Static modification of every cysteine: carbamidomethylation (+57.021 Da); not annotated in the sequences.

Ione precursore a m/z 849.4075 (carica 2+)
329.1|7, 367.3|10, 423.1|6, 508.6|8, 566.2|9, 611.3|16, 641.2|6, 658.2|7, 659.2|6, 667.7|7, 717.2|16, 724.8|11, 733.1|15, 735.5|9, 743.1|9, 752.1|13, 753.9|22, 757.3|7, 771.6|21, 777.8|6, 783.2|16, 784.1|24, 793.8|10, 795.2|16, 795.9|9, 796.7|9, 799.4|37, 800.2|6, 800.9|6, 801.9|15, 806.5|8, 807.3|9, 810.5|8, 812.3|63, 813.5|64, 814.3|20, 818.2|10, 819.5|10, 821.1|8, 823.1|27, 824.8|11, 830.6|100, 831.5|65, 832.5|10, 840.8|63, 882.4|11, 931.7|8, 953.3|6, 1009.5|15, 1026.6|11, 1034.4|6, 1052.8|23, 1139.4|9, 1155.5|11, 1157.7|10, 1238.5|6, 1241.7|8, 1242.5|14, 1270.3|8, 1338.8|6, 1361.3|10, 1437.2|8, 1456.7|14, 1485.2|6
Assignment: QLSQSQQVSTSSFDR
Reliability: 0.99
Mods: none | Monoisotopic mass: 1696.8016 Da | Mass error: -0.7 ppm | Intensity explained: 19% | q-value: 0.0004 | From protein: Mitochondrial import receptor subunit TOM20 (KP509_13G060400, A0A8T2TI25) | Residues: 143-157 | Neutral mass: 1696.800 Da
Interpreted peaks:
329.1 → b3+
611.3 → y5+
799.4 → y7+
840.8 → parent-H2O++
882.4 → b8-NH3+
1009.5 → y9-NH3+
1026.6 → y9+
1157.7 → b11-NH3+
1241.7 → y11+
1456.7 → y13+

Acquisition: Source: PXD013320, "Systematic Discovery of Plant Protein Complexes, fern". The specimen is from Ceratopteris richardii. Conditions of this sample: run type: fraction series; material: frond extract; extract: native extract, size exclusion chromatography. Protease for the digest: trypsin. Mass spectrometer used: Orbitrap Fusion. Fragment masses are of low resolution, good to about 0.5 m/z.